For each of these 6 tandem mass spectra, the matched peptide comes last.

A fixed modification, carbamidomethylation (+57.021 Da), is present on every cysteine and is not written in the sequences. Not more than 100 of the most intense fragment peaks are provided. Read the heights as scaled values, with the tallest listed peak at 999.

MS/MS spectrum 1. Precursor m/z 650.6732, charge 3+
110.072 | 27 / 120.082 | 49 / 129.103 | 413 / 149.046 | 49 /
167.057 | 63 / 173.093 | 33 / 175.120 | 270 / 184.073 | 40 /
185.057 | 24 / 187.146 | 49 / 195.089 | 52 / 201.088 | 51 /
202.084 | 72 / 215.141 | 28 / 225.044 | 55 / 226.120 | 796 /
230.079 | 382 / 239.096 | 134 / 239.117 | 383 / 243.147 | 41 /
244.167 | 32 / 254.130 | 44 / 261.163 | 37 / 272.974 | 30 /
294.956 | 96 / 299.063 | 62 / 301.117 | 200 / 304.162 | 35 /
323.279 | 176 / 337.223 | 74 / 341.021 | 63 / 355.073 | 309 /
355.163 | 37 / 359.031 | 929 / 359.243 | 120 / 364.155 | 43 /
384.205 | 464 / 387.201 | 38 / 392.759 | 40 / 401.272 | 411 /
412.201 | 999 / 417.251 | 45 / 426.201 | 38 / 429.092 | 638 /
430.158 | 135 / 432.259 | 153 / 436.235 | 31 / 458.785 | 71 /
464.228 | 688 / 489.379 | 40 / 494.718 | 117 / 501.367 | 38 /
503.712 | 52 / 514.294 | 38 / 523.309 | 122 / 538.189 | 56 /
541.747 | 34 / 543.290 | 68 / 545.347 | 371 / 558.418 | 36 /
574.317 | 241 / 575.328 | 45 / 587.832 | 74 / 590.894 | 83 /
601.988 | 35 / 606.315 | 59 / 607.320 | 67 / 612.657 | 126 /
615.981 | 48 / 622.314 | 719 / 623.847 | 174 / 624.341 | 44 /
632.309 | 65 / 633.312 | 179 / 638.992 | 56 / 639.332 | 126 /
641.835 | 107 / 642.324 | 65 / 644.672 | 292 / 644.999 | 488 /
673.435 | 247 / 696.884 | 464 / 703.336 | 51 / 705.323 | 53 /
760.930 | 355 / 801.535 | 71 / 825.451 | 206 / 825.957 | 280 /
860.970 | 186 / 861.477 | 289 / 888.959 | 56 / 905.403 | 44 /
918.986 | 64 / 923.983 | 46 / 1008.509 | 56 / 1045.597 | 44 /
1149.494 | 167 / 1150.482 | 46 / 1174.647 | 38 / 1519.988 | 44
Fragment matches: 120.082: immonium F | 175.120: y1 | 202.084: a2 | 230.079: b2 | 301.117: b3 | 304.162: y2 | 337.223: y5^2 | 392.759: y6-17^2 | 401.272: y6^2 | 430.158: b4 | 432.259: y3 | 458.785: y7^2 | 514.294: y8-18^2 | 523.309: y8^2 | 545.347: y4 | 574.317: y14^3 | 587.832: y9^2 | 612.657: y15^3 | 644.672: p-18^3 | 644.999: p-17^3 | 673.435: y5 | 696.884: y11^2 | 703.336: b12^2 | 705.323: b6 | 760.930: y12^2 | 801.535: y6 | 825.451: y13^2 | 825.957: y13^2 isotope | 860.970: y14^2 | 861.477: y14^2 isotope | 905.403: b8 | 1045.597: y8 | 1174.647: y9
Suggested sequence: NDAEKFAEEDKKLKER
Chance of being right: 0.99
Formula: C83H136N24O30
Precursor mass error: +6.3 ppm
Backbone bonds with an ion: 15 of 15
Protein match: Endoplasmic reticulum chaperone BiP (HSPA5, P11021)
Neutral mass: 1948.998 Da

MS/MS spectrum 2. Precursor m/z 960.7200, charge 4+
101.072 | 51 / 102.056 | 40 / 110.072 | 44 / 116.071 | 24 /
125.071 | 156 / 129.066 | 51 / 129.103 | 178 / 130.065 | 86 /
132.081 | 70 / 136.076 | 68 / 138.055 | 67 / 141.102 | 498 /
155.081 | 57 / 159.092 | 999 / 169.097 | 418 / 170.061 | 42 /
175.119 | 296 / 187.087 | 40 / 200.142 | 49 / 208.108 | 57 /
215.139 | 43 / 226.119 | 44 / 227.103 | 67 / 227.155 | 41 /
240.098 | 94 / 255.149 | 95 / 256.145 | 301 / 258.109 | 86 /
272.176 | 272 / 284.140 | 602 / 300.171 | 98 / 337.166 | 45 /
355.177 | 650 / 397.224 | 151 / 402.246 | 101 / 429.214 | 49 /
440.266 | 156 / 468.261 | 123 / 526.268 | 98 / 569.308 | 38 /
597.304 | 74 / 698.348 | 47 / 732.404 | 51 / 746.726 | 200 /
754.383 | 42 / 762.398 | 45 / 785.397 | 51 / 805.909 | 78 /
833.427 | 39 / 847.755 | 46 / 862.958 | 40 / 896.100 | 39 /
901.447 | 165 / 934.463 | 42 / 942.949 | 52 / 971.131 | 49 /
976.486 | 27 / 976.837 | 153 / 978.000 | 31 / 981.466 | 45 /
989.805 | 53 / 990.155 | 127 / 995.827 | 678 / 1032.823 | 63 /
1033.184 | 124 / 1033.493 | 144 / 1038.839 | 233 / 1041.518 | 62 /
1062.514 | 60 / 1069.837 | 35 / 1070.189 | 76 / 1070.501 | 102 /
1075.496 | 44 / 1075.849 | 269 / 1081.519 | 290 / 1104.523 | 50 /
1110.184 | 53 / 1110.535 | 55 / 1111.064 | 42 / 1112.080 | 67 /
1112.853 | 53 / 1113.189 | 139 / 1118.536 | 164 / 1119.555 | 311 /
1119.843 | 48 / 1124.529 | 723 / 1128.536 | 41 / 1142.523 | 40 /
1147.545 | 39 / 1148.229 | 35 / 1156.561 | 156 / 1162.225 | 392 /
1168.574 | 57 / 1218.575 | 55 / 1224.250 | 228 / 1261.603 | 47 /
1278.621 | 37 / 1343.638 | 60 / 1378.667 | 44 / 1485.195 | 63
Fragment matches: 101.072: immonium Q | 102.056: immonium E | 136.076: immonium Y | 141.102: a2 | 155.081: int GP | 159.092: immonium W | 169.097: b2 | 175.119: y1 | 227.103: int PE | 240.098: int EQ-18 | 256.145: int PW-28 | 258.109: int EQ | 272.176: int WI-28 | 284.140: int PW | 300.171: int WI | 337.166: b3-18 | 355.177: b3 | 397.224: int PWI | 402.246: y3 | 429.214: int WIE | 440.266: a4 | 468.261: b4 | 526.268: int PWIE | 569.308: a5 | 597.304: b5 | 698.348: y11^2 | 746.726: y18^3 | 762.398: y12^2 | 805.909: y13^2 | 833.427: y6-17 | 901.447: y21^3 | 934.463: y7-17 | 995.827: y24^3 | 1038.839: y25^3 | 1041.518: y17^2 | 1081.519: y26^3 | 1111.064: y18-17^2 | 1124.529: y27^3 | 1162.225: y28^3 | 1168.574: y19-17^2 | 1224.250: y29^3 | 1378.667: y11-17
Suggested sequence: APWIEQEGPEYWDRETQISKTNTQTYRENLR via the M+1 peak
Chance of being right: 0.90
Formula: C168H252N48O56
Backbone bonds with an ion: 14 of 30
Neutral mass: 3838.851 Da (M+1 peak)

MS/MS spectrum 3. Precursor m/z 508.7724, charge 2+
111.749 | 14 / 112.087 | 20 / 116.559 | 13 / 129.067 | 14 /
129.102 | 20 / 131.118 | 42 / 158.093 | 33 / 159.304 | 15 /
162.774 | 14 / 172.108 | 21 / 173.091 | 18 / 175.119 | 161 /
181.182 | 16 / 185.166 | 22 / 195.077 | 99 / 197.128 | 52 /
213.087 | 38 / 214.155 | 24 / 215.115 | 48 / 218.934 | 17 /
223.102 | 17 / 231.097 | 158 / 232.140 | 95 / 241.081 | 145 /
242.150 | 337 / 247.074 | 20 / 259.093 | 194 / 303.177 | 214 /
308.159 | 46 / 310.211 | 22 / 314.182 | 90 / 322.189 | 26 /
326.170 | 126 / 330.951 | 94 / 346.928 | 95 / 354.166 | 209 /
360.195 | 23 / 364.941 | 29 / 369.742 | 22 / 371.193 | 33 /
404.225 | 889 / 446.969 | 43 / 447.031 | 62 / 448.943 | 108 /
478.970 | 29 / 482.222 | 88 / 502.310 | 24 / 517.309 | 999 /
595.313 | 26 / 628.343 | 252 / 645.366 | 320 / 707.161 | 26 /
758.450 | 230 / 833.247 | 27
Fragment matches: 112.087: immonium R-17 | 129.067: int AG | 158.093: y1-17 | 173.091: int TA | 175.119: y1 | 214.155: int LQ-28 | 215.115: y2-17 | 231.097: a2 | 232.140: y2 | 241.081: b2-18 | 242.150: int LQ | 259.093: b2 | 303.177: y3 | 314.182: y6-18^2 | 354.166: b3-18 | 371.193: int ELQ | 404.225: y4 | 482.222: b4-18 | 517.309: y5 | 595.313: b5-18 | 628.343: y6-17 | 645.366: y6 | 758.450: y7
Suggested sequence: Q[Deamidated]ELQITAGR
Chance of being right: 0.99
Formula: C42H73N13O16
Precursor mass error: +0.4 ppm
Backbone bonds with an ion: 7 of 8
Protein match: Keratin, type II cytoskeletal 1b (KRT77, Q7Z794)
Neutral mass: 1015.530 Da

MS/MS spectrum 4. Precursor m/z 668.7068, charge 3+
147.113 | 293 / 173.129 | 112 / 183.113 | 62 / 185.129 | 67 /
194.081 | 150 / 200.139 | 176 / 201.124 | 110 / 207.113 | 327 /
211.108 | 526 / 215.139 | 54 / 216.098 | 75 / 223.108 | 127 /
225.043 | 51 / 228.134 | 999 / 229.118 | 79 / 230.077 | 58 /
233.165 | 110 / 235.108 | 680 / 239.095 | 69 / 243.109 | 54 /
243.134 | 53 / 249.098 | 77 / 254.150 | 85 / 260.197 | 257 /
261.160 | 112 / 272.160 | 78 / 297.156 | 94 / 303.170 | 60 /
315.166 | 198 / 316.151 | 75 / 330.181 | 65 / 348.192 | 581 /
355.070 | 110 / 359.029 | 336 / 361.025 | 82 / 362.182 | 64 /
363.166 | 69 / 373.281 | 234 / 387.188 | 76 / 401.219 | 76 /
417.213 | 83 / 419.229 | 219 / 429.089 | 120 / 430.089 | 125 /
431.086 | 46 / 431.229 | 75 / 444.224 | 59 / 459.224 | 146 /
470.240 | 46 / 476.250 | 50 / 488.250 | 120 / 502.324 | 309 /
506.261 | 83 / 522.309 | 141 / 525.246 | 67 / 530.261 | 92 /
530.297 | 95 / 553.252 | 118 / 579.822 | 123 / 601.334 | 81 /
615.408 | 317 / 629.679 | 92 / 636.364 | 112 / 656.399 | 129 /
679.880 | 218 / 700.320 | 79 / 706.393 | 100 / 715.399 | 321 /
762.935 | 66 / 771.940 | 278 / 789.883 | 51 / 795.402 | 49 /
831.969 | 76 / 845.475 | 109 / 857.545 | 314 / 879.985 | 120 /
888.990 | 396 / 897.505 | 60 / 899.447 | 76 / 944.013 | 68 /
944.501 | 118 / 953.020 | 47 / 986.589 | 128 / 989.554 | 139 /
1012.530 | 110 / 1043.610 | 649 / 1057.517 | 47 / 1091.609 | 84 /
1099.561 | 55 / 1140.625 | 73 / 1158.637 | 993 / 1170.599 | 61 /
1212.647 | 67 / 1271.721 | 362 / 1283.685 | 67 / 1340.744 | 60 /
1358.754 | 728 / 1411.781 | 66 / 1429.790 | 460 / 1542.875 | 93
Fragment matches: 173.129: int SL-28 | 183.113: int SL-18 | 185.129: int LA | 200.139: a2 | 201.124: int SL | 207.113: int SF-28 | 211.108: b2-17 | 215.139: int LE-28 | 216.098: int QS | 228.134: b2 | 229.118: int LD | 233.165: int FL-28 | 235.108: int SF | 243.134: int LE | 254.150: int LAS-18 | 261.160: int FL | 272.160: int LAS | 297.156: b3-18 | 315.166: b3 | 316.151: int SLD | 330.181: int SFL-18 | 348.192: int SFL | 363.166: int QSF | 387.188: int ASLD | 419.229: int SFLA | 444.224: b4-18 | 476.250: int QSFL | 522.309: y9^2 | 579.822: y10^2 | 636.364: y11^2 | 679.880: y12^2 | 706.393: y13-18^2 | 715.399: y13^2 | 762.935: y14-18^2 | 771.940: y14^2 | 845.475: y15^2 | 857.545: y7 | 879.985: y16-18^2 | 888.990: y16^2 | 944.013: y17-18^2 | 944.501: y17-17^2 | 953.020: y17^2 | 986.589: y8 | 1043.610: y9 | 1140.625: y10-18 | 1158.637: y10 | 1271.721: y11 | 1340.744: y12-18 | 1358.754: y12 | 1411.781: y13-18 | 1429.790: y13 | 1542.875: y14
Suggested sequence: VQSFLASLDGEKLELLKN
Chance of being right: 0.98
Formula: C90H150N22O29
Precursor mass error: +2.3 ppm
Backbone bonds with an ion: 11 of 17
Protein match: Protein NOXP20 (FAM114A1, Q8IWE2)
Neutral mass: 2003.099 Da

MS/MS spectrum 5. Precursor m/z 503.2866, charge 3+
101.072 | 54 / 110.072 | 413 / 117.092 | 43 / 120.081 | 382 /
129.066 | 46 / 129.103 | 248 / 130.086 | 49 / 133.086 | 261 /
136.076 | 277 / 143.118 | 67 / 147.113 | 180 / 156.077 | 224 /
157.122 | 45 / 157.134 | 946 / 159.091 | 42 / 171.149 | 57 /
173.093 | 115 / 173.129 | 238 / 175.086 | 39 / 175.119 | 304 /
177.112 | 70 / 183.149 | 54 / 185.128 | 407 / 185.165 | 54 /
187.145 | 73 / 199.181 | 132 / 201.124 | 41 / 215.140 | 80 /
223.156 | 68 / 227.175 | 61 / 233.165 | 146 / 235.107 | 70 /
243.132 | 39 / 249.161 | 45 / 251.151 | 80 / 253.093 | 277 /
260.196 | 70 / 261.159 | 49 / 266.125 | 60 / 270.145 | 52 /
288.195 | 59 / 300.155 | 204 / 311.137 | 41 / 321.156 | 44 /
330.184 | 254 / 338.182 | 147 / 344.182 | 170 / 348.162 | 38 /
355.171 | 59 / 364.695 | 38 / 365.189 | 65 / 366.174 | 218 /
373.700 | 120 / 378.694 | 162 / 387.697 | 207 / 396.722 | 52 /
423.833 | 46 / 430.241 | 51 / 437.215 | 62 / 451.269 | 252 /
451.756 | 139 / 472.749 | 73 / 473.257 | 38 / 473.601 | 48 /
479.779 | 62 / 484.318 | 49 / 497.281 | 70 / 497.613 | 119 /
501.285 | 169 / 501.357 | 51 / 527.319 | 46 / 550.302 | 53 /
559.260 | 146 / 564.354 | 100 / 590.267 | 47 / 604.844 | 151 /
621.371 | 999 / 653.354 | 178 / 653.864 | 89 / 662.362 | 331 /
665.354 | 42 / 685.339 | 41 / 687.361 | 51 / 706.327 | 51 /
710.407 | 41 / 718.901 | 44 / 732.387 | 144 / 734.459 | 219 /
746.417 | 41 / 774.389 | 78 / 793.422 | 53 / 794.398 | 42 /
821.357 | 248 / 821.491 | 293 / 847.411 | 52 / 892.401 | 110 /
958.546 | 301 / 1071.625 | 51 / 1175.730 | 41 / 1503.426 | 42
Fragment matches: 110.072: immonium H | 136.076: immonium Y | 157.134: a2 | 173.129: int SL-28 | 175.119: y1 | 185.128: b2 | 199.181: int II-28 | 201.124: int SL | 223.156: int HL-28 | 227.175: int II | 251.151: int HL | 253.093: int DH | 300.155: b3 | 321.156: y2-17 | 338.182: y2 | 344.182: b6^2 | 366.174: int LDH | 378.694: b7-18^2 | 387.697: b7^2 | 437.215: b4 | 451.269: y3 | 472.749: b9^2 | 479.779: y8^2 | 497.281: p-18^3 | 497.613: p-17^3 | 527.319: y9-18^2 | 550.302: b5 | 564.354: y4 | 604.844: y10^2 | 621.371: y5 | 653.354: y11-18^2 | 662.362: y11^2 | 687.361: b6 | 718.901: y12^2 | 734.459: y6 | 774.389: b7 | 821.491: y7 | 958.546: y8 | 1071.625: y9
Suggested sequence: ALDHLHSLGIIYR
Chance of being right: 0.99
Formula: C69H110N20O18
Precursor mass error: +4.8 ppm
Backbone bonds with an ion: 12 of 12
Neutral mass: 1506.838 Da

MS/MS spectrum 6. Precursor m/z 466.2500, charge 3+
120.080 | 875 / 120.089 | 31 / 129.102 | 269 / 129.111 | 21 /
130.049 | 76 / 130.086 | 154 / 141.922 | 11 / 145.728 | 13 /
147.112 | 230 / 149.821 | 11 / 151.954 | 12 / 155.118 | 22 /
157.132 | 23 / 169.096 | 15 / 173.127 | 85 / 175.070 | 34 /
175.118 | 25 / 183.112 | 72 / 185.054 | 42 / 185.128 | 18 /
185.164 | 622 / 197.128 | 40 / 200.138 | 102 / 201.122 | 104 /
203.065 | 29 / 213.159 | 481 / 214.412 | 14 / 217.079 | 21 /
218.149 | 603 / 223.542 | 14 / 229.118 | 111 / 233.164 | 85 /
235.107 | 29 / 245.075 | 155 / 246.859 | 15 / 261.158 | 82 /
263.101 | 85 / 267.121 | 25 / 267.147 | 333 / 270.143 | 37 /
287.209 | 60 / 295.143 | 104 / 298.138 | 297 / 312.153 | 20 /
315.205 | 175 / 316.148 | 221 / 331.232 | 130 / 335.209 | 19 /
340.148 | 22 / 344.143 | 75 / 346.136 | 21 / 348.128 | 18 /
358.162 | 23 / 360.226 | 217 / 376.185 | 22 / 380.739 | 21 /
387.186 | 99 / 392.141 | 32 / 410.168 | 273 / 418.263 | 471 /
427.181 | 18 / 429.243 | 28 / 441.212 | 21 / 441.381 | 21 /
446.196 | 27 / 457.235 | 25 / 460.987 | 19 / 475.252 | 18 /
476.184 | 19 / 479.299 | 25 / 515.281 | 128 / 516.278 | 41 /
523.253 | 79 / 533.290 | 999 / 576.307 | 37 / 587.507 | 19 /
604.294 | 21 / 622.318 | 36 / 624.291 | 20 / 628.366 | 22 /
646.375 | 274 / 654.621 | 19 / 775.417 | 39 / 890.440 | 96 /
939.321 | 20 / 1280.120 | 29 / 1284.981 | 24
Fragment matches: 120.080: immonium F | 129.102: y1-18 | 130.086: y1-17 | 147.112: y1 | 157.132: int IA-28 | 175.070: int DS-28 | 185.054: int DS-18 | 185.128: int IA | 185.164: a2 | 200.138: y2-18 | 201.122: y2-17 | 203.065: int DS | 213.159: b2 | 217.079: int DE-28 | 218.149: y2 | 229.118: int LD | 233.164: int LF-28 | 235.107: int FD-28 | 245.075: int DE | 261.158: int LF | 263.101: int FD | 267.147: y5^2 | 295.143: int FF | 298.138: int LDS-18 | 316.148: int LDS | 331.232: y3 | 340.148: int DEL-18 | 358.162: int DEL | 360.226: b3 | 387.186: int DSIA | 392.141: int FDE | 410.168: int FFD | 418.263: y4 | 515.281: y5-18 | 523.253: int LFFD | 533.290: y5 | 622.318: b5 | 628.366: y6-18 | 646.375: y6 | 775.417: y7 | 890.440: y8
Suggested sequence: VLFFDELDSIAK
Chance of being right: 0.90
Formula: C66H101N13O20
Precursor mass error: -0.3 ppm
Backbone bonds with an ion: 10 of 11
Protein match: Transitional endoplasmic reticulum ATPase (VCP, P55072)
Neutral mass: 1395.728 Da

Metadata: Species sampled: Homo sapiens. Ion dissociation was performed by HCD.